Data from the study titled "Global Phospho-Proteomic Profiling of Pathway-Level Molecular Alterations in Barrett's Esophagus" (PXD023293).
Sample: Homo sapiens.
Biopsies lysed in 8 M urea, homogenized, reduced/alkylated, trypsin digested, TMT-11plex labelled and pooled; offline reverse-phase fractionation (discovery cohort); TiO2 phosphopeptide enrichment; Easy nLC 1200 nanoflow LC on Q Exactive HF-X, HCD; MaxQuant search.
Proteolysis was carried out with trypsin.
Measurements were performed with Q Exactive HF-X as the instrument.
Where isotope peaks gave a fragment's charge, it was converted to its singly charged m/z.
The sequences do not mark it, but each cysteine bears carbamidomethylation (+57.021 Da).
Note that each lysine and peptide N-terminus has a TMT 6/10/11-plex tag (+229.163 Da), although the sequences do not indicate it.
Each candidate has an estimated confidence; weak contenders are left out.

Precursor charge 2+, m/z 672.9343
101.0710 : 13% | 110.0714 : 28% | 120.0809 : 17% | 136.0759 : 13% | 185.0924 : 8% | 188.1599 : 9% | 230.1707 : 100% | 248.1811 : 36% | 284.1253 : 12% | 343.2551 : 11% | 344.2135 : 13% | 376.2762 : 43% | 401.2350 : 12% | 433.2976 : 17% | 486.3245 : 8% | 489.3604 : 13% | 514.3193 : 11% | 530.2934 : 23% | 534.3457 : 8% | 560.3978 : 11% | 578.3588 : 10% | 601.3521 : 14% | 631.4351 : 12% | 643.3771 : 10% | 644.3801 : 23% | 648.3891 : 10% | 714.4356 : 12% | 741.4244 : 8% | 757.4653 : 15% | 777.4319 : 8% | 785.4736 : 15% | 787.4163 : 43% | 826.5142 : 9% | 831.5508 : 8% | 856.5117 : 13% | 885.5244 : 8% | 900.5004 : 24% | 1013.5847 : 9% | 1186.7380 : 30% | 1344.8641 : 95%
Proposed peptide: NGLSLAALK
Assignment confidence: 99%
Modified residues: only the fixed ones
Molecular formula: C55[13C]8H111N13[15N]2O16
Mass error: -0.1 ppm
Explained intensity: 49%
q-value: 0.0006
Source protein: Histone H1.5 (H1-5, P16401)
Organism: Homo sapiens
Observed mass: 1343.854 Da
Order taken from the database: none
Fragment assignments:
230.1707	whole tag
1344.8641	precursor
376.2762	y1
785.4736	b6
601.3521	b4
856.5117	b7
489.3604	y2
344.2135	b1
714.4356	b5
631.4351	y4
401.2350	b2
560.3978	y3
514.3193	b3
831.5508	y6
486.3245	a3